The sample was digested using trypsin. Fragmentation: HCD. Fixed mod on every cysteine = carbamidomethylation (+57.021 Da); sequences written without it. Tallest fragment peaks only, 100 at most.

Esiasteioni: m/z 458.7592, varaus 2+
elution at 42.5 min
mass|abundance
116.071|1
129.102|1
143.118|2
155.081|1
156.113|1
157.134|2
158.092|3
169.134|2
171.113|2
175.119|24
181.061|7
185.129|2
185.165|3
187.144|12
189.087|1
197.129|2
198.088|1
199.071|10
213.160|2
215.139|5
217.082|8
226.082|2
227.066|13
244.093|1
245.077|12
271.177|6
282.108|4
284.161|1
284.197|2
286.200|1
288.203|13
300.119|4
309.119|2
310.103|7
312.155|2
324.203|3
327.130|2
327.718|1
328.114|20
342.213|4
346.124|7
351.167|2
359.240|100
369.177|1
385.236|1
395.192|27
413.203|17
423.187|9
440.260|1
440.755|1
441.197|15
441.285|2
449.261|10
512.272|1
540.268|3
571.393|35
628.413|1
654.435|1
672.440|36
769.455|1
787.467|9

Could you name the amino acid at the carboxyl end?
That is arginine (R).

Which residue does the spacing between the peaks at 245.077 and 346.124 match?
They sit 101.047 apart, and that matches threonine (T) (residue mass 101.048).

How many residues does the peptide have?
Residue count: 8.

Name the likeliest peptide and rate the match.
Q[Deamidated]DTLVALR
Estimated probability: 0.99
Also possible: none close

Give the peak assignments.
175.12 y1 +R, 288.20 y2 +L, 359.24 y3 +A, 571.39 y5 +LV, 286.20 y5^2, 672.44 y6 +T, 787.47 y7 +D, 245.08 b2 +Q[Deamidated]D, 346.12 b3 +T, 158.09 y1-NH3, 271.18 y2-NH3, 342.21 y3-NH3, 441.29 y4-NH3, 654.44 y6-H2O, 327.72 y6-H2O^2, 769.46 y7-H2O, 385.24 y7-H2O^2, 227.07 b2-H2O, 328.11 b3-H2O, 441.20 b4-H2O, 540.27 b5-H2O, 217.08 a2, 143.12 VA-CO internal, 157.13 AL-CO internal, 171.11 VA internal, 185.13 AL internal, 185.17 LV-CO internal, 187.14 TL-CO internal, 197.13 TL-H2O internal, 213.16 LV internal, 215.14 TL internal, 284.20 LVA internal

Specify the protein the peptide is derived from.
RUN and FYVE domain-containing protein 1 (RUFY1, Q96T51), residues 446 to 453.

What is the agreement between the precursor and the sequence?
By calculation the m/z is 458.7585, which means an error of +1.4 ppm.